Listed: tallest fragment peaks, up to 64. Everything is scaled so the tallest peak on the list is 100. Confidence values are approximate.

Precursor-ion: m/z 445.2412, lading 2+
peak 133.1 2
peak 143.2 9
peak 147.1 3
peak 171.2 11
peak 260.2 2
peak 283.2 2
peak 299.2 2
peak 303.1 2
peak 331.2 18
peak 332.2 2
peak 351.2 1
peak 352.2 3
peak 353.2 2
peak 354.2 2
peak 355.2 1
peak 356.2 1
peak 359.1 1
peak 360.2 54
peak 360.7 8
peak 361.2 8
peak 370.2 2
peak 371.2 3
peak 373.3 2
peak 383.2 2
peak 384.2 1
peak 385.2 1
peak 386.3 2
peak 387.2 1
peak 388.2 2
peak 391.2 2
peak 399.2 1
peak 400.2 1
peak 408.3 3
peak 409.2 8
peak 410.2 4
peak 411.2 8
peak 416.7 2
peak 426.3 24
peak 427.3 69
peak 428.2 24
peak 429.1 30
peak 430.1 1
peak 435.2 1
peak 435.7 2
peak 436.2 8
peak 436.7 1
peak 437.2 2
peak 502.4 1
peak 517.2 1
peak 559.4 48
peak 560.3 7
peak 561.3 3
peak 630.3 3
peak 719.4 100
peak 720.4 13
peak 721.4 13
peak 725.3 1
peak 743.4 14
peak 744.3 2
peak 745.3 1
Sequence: GLC(cam)GEIIK
Match confidence: 0.99
Next best: none
Theoretical neutral mass: 888.4739 Da | Error: -6.8 ppm | Explained intensity: 54% | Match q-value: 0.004 | Neutral mass: 888.468 Da
Matched peaks:
peak 133.1 2 <none>
peak 143.2 9 <a2>
peak 147.1 3 <y1>
peak 171.2 11 <b2>
peak 260.2 2 <y2>
peak 283.2 2 <none>
peak 299.2 2 <none>
peak 303.1 2 <none>
peak 331.2 18 <b3>
peak 332.2 2 <none>
peak 351.2 1 <none>
peak 352.2 3 <none>
peak 353.2 2 <none>
peak 354.2 2 <none>
peak 355.2 1 <none>
peak 356.2 1 <none>
peak 359.1 1 <none>
peak 360.2 54 <y6²⁺>
peak 360.7 8 <none>
peak 361.2 8 <none>
peak 370.2 2 <b4-H2O>
peak 371.2 3 <none>
peak 373.3 2 <y3>
peak 383.2 2 <none>
peak 384.2 1 <none>
peak 385.2 1 <none>
peak 386.3 2 <none>
peak 387.2 1 <none>
peak 388.2 2 <none>
peak 391.2 2 <none>
peak 399.2 1 <none>
peak 400.2 1 <none>
peak 408.3 3 <none>
peak 409.2 8 <none>
peak 410.2 4 <none>
peak 411.2 8 <none>
peak 416.7 2 <none>
peak 426.3 24 <none>
peak 427.3 69 <none>
peak 428.2 24 <none>
peak 429.1 30 <none>
peak 430.1 1 <none>
peak 435.2 1 <none>
peak 435.7 2 <none>
peak 436.2 8 <p-H2O²⁺>
peak 436.7 1 <none>
peak 437.2 2 <none>
peak 502.4 1 <none>
peak 517.2 1 <none>
peak 559.4 48 <y5>
peak 560.3 7 <y5 isotope>
peak 561.3 3 <none>
peak 630.3 3 <b6>
peak 719.4 100 <y6>
peak 720.4 13 <y6 isotope>
peak 721.4 13 <none>
peak 725.3 1 <none>
peak 743.4 14 <b7>
peak 744.3 2 <b7 isotope>
peak 745.3 1 <none>

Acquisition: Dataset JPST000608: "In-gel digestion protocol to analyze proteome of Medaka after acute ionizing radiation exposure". Adult wild-type Medaka were either sham-exposed or acutely exposed to 0.5 Gy of caesium-137 gamma radiation, then dissected 24 h later into carcasses, organs and intestines. Tissue proteomes were compared by SDS-PAGE lane fractionation, in-gel tryptic digestion and LC-MS/MS to find radiation-responsive proteins. The digesting enzyme was trypsin. Fragment m/z values are accurate only to about 0.5.